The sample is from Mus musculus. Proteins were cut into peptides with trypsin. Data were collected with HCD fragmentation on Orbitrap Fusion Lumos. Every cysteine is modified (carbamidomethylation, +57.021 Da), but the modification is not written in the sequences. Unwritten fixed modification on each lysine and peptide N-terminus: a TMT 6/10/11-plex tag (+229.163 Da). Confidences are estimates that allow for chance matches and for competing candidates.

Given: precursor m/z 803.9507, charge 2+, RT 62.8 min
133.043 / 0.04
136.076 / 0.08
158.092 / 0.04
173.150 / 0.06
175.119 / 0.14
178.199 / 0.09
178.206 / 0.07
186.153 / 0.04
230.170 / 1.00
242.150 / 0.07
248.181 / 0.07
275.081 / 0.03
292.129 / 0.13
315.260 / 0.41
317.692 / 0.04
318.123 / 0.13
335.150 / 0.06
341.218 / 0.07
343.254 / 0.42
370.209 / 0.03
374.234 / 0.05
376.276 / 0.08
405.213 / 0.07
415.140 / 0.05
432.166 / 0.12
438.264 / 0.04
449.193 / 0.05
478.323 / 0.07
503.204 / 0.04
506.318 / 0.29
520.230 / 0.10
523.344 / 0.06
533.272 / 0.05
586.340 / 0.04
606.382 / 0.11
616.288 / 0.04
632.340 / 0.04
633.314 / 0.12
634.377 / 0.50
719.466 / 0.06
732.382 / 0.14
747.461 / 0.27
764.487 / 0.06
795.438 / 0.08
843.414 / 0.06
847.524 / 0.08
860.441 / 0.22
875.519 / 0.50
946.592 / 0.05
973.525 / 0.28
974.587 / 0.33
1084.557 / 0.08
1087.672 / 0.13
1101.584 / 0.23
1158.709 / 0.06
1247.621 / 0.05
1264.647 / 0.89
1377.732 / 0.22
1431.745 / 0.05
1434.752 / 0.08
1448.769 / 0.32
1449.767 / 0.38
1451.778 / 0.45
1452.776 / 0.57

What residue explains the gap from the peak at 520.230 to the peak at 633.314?
The two peaks differ by 113.084; this matches leucine or isoleucine (L/I), residue mass 113.084.

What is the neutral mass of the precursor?
First m/z − 1.00728, then × 2: 1605.887 Da.

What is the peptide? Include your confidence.
IYQLQVLANCR
Confidence in the match: 0.99
Next best: nothing close

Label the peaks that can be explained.
- y1, 175.119
- y2, 335.150
- y3, 449.193
- y4, 520.230
- y5, 633.314
- y6, 732.382
- y7, 860.441
- y8, 973.525
- y9, 1101.584
- y10, 1264.647
- b1, 343.254
- b2, 506.318
- b3, 634.377
- b4, 747.461
- b5, 875.519
- b6, 974.587
- b7, 1087.672
- b8, 1158.709
- y1-NH3, 158.092
- y2-NH3, 318.123
- y3-NH3, 432.166
- y4-NH3, 503.204
- y5-NH3, 616.288
- y7-NH3, 843.414
- y9-NH3, 1084.557
- y10-NH3, 1247.621
- a1, 315.260
- a2, 478.323
- a3, 606.382
- a4, 719.466
- a5, 847.524
- a6, 946.592
- parent-NH3²⁺, 795.438
- QL internal, 242.150
- NC internal, 275.081
- YQ internal, 292.129
- LQV internal, 341.218
- QLQ internal, 370.209
- YQL internal, 405.213
- YQLQ internal, 533.272
- Imm-C(cam), 133.043
- Imm-Y, 136.076
- tag ion, 230.170

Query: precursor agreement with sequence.
The theoretical value, m/z 803.9505, yields a relative error of +0.3 ppm.

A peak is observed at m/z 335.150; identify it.
Assignment for m/z 335.150: y2, i.e. the last 2 residues (CR), charge 1+.

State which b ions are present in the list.
b1, b2, b3, b4, b5, b6, b7 and b8.